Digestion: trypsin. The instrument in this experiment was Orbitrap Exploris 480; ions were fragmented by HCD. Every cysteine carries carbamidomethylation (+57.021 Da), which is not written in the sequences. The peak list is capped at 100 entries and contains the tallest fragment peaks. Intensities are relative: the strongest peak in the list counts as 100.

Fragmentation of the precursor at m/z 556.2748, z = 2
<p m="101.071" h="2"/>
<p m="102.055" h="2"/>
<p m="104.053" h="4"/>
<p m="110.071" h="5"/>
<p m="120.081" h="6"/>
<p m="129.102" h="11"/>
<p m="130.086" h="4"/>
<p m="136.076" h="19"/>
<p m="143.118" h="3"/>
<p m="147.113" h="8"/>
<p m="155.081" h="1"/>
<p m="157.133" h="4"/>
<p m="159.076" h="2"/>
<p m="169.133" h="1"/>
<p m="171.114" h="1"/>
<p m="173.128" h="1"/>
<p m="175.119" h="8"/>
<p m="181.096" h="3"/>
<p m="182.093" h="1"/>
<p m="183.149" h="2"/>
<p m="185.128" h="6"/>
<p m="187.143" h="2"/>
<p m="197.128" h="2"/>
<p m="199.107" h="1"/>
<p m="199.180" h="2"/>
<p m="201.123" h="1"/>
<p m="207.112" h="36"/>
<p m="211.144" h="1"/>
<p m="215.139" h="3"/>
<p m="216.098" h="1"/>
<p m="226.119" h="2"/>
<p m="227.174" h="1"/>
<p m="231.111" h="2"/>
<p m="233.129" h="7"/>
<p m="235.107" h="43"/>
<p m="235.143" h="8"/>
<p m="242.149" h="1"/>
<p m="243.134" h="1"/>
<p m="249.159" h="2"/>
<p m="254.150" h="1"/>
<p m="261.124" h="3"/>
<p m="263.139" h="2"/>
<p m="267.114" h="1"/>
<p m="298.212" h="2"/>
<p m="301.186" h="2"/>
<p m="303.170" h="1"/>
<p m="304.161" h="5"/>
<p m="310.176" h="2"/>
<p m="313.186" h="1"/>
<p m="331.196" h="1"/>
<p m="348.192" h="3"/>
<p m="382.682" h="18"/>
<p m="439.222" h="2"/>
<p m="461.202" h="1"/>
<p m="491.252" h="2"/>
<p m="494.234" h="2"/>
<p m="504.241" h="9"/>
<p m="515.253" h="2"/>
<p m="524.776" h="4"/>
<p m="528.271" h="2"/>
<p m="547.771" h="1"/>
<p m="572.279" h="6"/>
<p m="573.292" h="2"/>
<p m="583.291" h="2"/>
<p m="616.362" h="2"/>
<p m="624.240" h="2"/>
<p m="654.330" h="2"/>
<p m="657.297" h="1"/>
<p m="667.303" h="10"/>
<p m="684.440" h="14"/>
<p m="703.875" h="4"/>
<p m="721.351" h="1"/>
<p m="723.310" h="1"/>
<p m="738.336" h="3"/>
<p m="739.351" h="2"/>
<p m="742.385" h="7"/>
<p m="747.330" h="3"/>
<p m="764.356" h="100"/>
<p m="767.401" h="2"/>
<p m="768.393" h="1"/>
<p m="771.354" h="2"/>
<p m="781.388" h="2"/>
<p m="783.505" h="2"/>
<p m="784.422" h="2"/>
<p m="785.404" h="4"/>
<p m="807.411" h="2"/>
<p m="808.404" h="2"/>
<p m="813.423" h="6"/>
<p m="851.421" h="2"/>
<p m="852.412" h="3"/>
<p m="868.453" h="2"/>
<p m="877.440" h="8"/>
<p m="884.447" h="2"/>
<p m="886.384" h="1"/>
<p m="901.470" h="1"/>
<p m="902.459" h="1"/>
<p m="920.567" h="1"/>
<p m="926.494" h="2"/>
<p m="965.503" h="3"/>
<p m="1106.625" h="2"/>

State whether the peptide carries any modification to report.
Modifications to report: none.

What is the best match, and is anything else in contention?
SFIPYAEER (0.99)

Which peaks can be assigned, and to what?
ion	m/z
E immonium	102.055
F immonium	120.081
Y immonium	136.076
y(1)	175.119
int. IP-CO	183.149
a(2)	207.112
int. IP	211.144
int. PY-CO	233.129
b(2)	235.107
int. PY	261.124
y(2)	304.161
b(3)	348.192
y(6) 2+	382.682
y(7) 2+	439.222
int. PYAE	461.202
y(4)	504.241
y(5)	667.303
y(6)-NH3	747.330
y(6)	764.356
y(7)	877.440
Likely co-fragmented peptide: LALAGIGPNER, charge 2, m/z 555.82; its peaks: b(2) 185.128, b(3) 298.212, y(4) 515.253, y(5) 572.279, y(7) 742.385, y(8) 813.423